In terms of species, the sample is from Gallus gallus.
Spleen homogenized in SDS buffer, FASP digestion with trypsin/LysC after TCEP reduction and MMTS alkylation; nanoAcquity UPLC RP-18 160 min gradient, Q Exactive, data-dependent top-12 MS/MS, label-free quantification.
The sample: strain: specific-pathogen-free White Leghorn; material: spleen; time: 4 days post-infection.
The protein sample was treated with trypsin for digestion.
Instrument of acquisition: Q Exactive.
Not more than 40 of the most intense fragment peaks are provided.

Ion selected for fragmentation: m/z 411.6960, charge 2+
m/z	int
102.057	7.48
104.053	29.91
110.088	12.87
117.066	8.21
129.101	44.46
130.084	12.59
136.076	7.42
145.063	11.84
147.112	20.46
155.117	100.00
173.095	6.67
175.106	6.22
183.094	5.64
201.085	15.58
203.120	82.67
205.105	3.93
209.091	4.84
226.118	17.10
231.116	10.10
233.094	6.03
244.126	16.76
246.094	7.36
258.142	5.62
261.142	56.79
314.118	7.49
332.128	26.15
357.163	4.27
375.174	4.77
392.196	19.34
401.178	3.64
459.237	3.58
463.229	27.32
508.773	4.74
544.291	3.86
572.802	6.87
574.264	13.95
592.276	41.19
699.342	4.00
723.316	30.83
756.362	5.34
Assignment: VMEAMNK (0.99)
Modifications: none
Molecular formula: C33H59N9O11S2
Monoisotopic mass: 821.3775 Da
Precursor mass error: -0.1 ppm
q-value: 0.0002
Protein: Cytochrome c oxidase subunit 5B, mitochondrial (COX5B, A0A8V0Z2Y8)
Protein's organism: Gallus gallus
Precursor neutral mass: 821.377 Da
Residues whose order the peaks leave open: M5-N6
Fragment annotation: imm. M = 104.053, y1-H2O = 129.101, y1-NH3 = 130.084, y1 = 147.112, int. EA = 201.085, a2 = 203.120, b2 = 231.116, y2-NH3 = 244.126, int. MEA-H2O = 314.118, int. MEA = 332.128, y3 = 392.196, y4 = 463.229, y5-H2O = 574.264, y5 = 592.276, y6 = 723.316